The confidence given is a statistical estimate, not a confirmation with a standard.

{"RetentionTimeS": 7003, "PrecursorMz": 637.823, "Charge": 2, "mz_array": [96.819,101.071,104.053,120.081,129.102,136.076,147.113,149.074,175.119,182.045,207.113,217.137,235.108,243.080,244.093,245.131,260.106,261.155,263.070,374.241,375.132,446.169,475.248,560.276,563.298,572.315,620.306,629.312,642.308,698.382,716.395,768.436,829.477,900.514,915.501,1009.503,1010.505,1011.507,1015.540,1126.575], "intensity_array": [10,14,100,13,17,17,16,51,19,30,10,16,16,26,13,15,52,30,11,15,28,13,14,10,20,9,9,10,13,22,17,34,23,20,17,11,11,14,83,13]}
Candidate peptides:
#1 MQDAIT(fo)NVINK, probability 0.85
Formula: C53H91N15O19S | Monoisotopic mass: 1273.6336 Da | Matched intensity: 60% | Bonds covered: 7 of 10
Annotated peaks:
y1 +K: 147.113
y2 +N: 261.155
y3 +I: 374.241
y6 +T(fo)NV: 716.395
y7 +I: 829.477
y8 +A: 900.514
y9 +D: 1015.540
b2 +MQ: 260.106
b3 +D: 375.132
b4 +A: 446.169
y1-H2O: 129.102
y6-H2O: 698.382
y10-NH3: 1126.575
y10-H2O 2+: 563.298
b2-NH3: 243.080
precursor-NH3 2+: 629.312
int(QD): 244.093
imm. Q: 101.071
imm. M: 104.053

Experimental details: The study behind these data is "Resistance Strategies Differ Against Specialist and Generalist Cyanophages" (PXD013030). Sample conditions: organism: Synechococcus; treatment: uninfected. enzyme=trypsin. MS/MS on Q Exactive, fragmentation by HCD.